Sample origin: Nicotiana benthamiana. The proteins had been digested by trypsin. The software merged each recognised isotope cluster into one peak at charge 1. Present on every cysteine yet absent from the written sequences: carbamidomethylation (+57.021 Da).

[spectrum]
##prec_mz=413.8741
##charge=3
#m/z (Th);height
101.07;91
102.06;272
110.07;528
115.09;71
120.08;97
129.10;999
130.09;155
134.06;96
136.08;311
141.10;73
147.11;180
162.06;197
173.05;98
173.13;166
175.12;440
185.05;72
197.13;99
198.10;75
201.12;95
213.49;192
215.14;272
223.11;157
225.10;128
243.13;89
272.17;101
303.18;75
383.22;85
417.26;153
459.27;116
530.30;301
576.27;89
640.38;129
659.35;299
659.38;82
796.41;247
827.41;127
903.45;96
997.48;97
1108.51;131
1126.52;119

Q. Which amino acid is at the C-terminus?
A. The residue is arginine (R).

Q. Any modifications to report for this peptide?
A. Modifications to report: none.

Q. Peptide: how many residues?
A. The peptide is 11 residues long.

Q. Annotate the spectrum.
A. immonium E (102.06) | immonium H (110.07) | y1 (175.12) | a2 (215.14) | b2 (243.13) | y4 (459.27) | y5 (530.30) | y6 (659.35) | y7 (796.41) | y9 (997.48) | y10-H2O (1108.51) | y10 (1126.52)

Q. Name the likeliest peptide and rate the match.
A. LENSHEAAVNR
Conf.: 99%

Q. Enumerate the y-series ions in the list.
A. y1, y4, y5, y6, y7, y9 and y10.

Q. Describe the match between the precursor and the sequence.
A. From the calculated m/z, 413.8741, an error of +0.1 ppm follows.